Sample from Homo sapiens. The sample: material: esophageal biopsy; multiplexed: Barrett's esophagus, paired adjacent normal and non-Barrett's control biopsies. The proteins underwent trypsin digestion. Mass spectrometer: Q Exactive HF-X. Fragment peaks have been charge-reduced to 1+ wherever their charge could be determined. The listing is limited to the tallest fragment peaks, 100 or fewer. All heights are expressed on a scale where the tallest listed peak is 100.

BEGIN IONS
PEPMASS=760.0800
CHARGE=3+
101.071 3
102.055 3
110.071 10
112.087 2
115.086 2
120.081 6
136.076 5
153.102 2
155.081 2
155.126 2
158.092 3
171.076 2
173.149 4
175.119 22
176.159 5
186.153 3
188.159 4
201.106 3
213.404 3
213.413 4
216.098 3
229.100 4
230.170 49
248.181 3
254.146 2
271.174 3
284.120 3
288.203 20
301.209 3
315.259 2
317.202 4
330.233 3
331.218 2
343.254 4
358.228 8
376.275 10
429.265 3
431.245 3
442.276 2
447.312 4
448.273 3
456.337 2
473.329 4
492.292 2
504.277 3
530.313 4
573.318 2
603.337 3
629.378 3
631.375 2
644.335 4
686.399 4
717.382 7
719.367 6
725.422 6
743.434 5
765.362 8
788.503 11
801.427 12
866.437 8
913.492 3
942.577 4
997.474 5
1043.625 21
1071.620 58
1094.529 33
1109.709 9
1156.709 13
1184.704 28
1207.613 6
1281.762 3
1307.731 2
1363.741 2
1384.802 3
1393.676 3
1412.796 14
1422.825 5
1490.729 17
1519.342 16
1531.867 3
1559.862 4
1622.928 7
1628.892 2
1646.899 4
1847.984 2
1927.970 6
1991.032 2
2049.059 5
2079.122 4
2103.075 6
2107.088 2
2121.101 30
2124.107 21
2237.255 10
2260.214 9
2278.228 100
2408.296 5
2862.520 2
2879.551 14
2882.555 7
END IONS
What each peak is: 175.119 -> y1 | 288.203 -> y2 | 504.277 -> y4 | 719.367 -> y6 | 866.437 -> y7 | 997.474 -> y8 | 1094.529 -> y9 | 1207.613 -> y10 | 1393.676 -> y12 | 1490.729 -> y13 | 1847.984 -> y14 | 317.202 -> b1 | 431.245 -> b2 | 788.503 -> b3 | 942.577 -> b5 | 1071.620 -> b6 | 1184.704 -> b7 | 1281.762 -> b8 | 1412.796 -> b9 | 1559.862 -> b10 | 1646.899 -> b11 | 1991.032 -> b14 | 158.092 -> y1-17 | 271.174 -> y2-17 | 1628.892 -> b11-18 | 1043.625 -> a6 | 1156.709 -> a7 | 1384.802 -> a9 | 1531.867 -> a10 | 2278.228 -> prec | 101.071 -> imm. Q | 102.055 -> imm. E | 112.087 -> imm. R-17 | 120.081 -> imm. F | 230.170 -> intact tag
Match: [+229.1629]-SNK[+229.1629]PGELPMFSQSELR
Posterior probability: 99%
Modified residues: a TMT 6/10/11-plex tag on the N-terminus and a TMT 6/10/11-plex tag on K3 | Molecular formula: C94[13C]8H166N24[15N]2O30S | Theoretical neutral mass: 2277.2193 Da | Explained intensity: 58% | Cleavages seen: 14 of 15 | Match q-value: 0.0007 | Protein's organism: Homo sapiens | Measured neutral mass: 2277.218 Da | Order not shown by the fragments: S13-E14